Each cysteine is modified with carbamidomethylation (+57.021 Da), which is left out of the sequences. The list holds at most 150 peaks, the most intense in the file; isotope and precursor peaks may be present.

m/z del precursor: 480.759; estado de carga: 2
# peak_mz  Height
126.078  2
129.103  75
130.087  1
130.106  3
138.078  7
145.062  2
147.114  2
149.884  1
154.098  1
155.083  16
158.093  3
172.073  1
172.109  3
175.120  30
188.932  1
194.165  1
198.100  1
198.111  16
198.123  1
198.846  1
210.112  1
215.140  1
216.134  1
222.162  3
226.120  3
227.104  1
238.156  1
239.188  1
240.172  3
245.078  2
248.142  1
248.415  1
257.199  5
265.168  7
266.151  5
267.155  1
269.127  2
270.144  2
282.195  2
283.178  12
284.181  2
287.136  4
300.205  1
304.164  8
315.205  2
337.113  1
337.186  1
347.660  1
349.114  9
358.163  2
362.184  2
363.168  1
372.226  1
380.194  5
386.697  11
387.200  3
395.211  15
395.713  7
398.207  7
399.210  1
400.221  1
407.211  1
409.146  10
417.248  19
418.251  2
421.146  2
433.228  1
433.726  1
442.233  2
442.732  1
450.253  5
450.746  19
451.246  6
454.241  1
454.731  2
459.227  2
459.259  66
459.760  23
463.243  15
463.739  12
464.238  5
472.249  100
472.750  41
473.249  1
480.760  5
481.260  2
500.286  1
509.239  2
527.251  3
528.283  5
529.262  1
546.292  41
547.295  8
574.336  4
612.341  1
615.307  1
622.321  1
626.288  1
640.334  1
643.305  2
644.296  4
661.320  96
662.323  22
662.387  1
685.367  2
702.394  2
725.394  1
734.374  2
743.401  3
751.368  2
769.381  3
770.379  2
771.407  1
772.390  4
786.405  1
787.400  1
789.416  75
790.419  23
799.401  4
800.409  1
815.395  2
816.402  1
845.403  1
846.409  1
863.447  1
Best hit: (+43.01)-KKDELER - 0.90
Formula: C39H69N13O15
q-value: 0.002
Neutral mass: 959.503 Da
Order taken from the database: none
Annotation: 472.249 = precursor-NH3(2+); 661.320 = y5; 789.416 = y6; 472.750 = precursor-NH3(2+)+i; 546.292 = y4; 175.120 = y1; 790.419 = y6+i; 662.323 = y5+i; 417.248 = y3; 395.211 = y6(2+); 283.178 = b2-NH3; 386.697 = y6-NH3(2+); 547.295 = y4+i; 304.164 = y2; 398.207 = b3-NH3; 395.713 = y6(2+)+i; 528.283 = y4-H2O; 480.760 = precursor(2+); 772.390 = y6-NH3; 644.296 = y5-NH3; 287.136 = y2-NH3; 527.251 = b4-NH3; 387.200 = y6-NH3(2+)+i; 769.381 = b6-NH3; 172.109 = b1; 158.093 = y1-NH3; 481.260 = precursor(2+)+i; 418.251 = y3+i; 284.181 = b2-NH3+i; 245.078 = int(DE); 643.305 = y5-H2O; 358.163 = int(DEL); 770.379 = b6-NH3+i; 282.195 = b2-H2O; 771.407 = y6-H2O; 400.221 = y3-NH3; 300.205 = b2; 640.334 = b5-NH3; 399.210 = b3-NH3+i; 529.262 = y4-NH3; 473.249 = precursor-NH3(2+)+2i; 786.405 = b6

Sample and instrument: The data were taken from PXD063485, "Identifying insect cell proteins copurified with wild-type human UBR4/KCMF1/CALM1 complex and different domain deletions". The analysed material came from Trichoplusia ni. Recorded for this sample: strain: High Five cells; material: purified recombinant human UBR4/KCMF1/CALM1 complex with copurified insect proteins; extract: HisTrap affinity and size-exclusion purification. Proteolysis: trypsin. Run on Orbitrap Exploris 480, fragmented with HCD.